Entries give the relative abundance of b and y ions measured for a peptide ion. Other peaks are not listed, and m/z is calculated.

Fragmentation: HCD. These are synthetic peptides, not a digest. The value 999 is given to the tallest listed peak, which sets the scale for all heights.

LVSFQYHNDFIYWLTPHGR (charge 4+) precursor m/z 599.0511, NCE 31
175.119, 40 y1
185.103, 67 y3++
213.160, 333 b2
232.140, 67 y2
233.630, 150 y4++
284.154, 85 y5++
340.696, 24 y6++
369.199, 77 y3
433.735, 82 y7++
466.252, 999 y4
515.267, 64 y8++
567.300, 799 y5
680.384, 691 y6
727.682, 23 y17+++
828.408, 45 y13++
866.463, 477 y7
1029.526, 337 y8
1251.579, 64 b10
1364.663, 41 b11

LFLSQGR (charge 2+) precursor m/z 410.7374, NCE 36
175.119, 282 y1
232.140, 69 y2
261.160, 164 b2
360.199, 82 y3
374.244, 3 b3
447.231, 597 y4
560.315, 999 y5
707.383, 326 y6

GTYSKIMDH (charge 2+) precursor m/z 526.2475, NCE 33
156.077, 999 y1
159.076, 178 b2
271.104, 433 y2
365.681, 100 y6++
402.144, 274 y3
409.172, 65 b4
447.213, 391 y7++
497.737, 148 y8++
515.228, 375 y4
643.323, 240 y5
650.351, 78 b6
730.355, 604 y6
893.419, 290 y7
896.418, 92 b8

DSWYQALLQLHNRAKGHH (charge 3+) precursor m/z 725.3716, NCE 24
156.077, 385 y1
203.066, 74 b2
350.157, 53 y3
389.146, 216 b3
478.750, 95 y8++
535.292, 80 y9++
552.209, 103 b4
599.321, 149 y10++
655.863, 324 y11++
712.405, 394 y12++
747.924, 673 y13++
751.305, 83 b6
811.953, 939 y14++
893.485, 999 y15++
986.524, 79 y16++
1010.019, 192 b17++